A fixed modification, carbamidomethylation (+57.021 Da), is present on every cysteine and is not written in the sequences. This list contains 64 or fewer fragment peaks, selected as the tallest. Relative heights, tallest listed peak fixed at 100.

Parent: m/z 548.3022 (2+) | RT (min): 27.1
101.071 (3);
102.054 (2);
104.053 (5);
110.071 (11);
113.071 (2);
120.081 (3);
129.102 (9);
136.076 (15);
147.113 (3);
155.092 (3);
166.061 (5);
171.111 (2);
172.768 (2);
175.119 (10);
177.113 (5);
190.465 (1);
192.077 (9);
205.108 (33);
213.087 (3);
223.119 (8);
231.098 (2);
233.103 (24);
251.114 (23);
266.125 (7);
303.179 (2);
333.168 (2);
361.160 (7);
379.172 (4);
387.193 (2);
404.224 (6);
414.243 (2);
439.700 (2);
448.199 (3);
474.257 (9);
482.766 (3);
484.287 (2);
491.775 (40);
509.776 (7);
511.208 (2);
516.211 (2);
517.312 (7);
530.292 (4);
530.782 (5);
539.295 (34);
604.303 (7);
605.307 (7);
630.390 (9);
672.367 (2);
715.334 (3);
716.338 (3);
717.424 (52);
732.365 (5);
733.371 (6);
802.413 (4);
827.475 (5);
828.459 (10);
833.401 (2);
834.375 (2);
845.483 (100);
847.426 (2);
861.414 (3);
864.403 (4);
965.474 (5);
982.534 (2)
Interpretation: [Acetyl]-AHQSILTQR
Conf.: 90%
Chemical formula: C46H78N16O15 | Monoisotopic mass: 1094.5833 Da | Error: +6.0 ppm | Intensity explained: 66% | Measured neutral mass: 1094.590 Da
Labelled peaks: 101.071: imm. Q; 110.071: imm. H; 175.119: y1; 223.119: a2; 233.103: b2-18; 251.114: b2; 266.125: HQ internal; 303.179: y2; 361.160: b3-18; 379.172: b3; 404.224: y3; 414.243: y7-18^2+; 482.766: y8-18^2+; 491.775: y8^2+; 517.312: y4; 539.295: p-18^2+; 630.390: y5; 717.424: y6; 827.475: y7-18; 828.459: y7-17; 845.483: y7; 982.534: y8

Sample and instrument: The sample was prepared from Homo sapiens. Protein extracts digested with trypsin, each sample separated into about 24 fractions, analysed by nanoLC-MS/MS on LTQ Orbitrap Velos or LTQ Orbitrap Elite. Proteolysis was carried out with trypsin. Fragmentation method: HCD.